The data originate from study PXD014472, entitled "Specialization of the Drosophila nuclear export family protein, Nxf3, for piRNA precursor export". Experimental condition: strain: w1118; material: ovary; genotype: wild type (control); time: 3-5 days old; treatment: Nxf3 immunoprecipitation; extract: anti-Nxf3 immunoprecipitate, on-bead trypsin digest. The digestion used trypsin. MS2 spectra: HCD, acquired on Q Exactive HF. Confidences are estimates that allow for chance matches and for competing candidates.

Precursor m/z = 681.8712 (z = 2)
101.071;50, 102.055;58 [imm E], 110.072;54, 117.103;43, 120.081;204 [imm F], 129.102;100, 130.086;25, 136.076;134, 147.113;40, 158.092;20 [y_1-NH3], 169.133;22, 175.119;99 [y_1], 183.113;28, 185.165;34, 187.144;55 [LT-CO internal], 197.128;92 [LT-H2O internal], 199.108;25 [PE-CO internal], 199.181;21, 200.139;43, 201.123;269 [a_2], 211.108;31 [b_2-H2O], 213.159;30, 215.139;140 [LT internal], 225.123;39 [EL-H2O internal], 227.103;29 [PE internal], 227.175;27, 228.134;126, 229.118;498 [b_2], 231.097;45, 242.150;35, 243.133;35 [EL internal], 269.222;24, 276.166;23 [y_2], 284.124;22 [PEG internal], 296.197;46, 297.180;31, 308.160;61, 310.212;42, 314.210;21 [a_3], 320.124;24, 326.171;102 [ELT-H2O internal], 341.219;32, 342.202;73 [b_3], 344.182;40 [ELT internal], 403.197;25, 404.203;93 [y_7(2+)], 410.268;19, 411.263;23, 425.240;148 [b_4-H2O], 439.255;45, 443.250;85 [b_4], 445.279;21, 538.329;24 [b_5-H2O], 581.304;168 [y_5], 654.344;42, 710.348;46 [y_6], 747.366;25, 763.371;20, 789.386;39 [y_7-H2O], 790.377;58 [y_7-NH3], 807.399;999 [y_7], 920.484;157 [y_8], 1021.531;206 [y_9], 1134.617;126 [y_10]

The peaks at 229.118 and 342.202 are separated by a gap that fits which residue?
The distance between the peaks is 113.084, which fits the residue mass of leucine or isoleucine (L/I), 113.084.

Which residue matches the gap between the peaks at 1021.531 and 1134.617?
Gap 113.086: leucine or isoleucine (L/I), residue mass 113.084.

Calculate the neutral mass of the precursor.
In daltons, 1361.728, from (m/z − 1.00728) × 2.

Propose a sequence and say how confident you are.
VELTLPEGFTTR
Conf.: 99%

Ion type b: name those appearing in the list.
b2, b3 and b4.